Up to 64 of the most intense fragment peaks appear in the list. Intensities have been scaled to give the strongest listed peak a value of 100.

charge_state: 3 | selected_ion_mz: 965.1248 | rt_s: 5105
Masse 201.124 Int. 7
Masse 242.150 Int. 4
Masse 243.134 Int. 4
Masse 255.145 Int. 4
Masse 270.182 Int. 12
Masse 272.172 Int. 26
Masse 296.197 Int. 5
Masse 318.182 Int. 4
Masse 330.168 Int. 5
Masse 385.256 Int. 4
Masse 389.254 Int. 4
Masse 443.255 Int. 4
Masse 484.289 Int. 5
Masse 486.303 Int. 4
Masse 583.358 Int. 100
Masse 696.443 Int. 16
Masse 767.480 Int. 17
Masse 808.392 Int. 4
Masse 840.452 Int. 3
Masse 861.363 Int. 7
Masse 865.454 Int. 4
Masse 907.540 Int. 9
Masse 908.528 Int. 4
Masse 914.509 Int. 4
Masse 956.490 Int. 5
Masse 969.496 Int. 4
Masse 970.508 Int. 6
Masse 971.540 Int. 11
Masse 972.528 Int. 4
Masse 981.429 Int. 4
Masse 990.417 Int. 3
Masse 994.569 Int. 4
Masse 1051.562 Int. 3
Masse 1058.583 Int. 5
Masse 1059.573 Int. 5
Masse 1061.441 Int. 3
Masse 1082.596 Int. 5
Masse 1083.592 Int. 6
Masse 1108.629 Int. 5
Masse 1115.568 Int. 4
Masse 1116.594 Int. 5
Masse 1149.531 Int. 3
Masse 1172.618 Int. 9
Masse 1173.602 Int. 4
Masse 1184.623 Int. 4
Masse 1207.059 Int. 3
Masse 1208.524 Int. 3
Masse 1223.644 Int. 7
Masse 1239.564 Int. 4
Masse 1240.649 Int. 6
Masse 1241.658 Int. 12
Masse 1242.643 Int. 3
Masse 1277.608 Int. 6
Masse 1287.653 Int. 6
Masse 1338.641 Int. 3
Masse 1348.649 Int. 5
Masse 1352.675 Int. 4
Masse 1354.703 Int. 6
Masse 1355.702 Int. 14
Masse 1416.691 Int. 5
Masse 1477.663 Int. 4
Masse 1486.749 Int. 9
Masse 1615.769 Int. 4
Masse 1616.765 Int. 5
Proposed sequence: VGLFAEM[Oxidation]THFQAEEDGGSGM[Oxidation]ALPTLPR - 99%
Mods: oxidation on M7 and oxidation on M20
Explained intensity: 62%
Bonds covered: 17 of 26
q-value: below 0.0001
Fragment ions: {"y5": 583.358, "y2": 272.172, "y7": 767.480, "y6": 696.443, "b3": 270.182, "y9": 971.540, "y9-64": 907.540, "y12": 1172.618, "y13-64": 1223.644, "b15^2": 861.363, "b11": 1277.608, "y13": 1287.653, "b12": 1348.649, "y14": 1416.691, "y16": 1616.765, "y10": 1058.583, "y2-17": 255.145, "internal-GLF": 318.182, "b19-18^2": 981.429, "y10-64": 994.569, "y4": 486.303, "y14-64": 1352.675, "y8": 914.509, "y3": 385.256, "b13": 1477.663, "y11": 1115.568, "b19^2": 990.417, "b10": 1149.531}

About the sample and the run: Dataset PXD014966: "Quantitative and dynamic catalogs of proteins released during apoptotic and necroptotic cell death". The origin of the sample is Homo sapiens. Sample conditions: time: 7 h; method: label-free. The protease used was trypsin. The fragmentation method was HCD.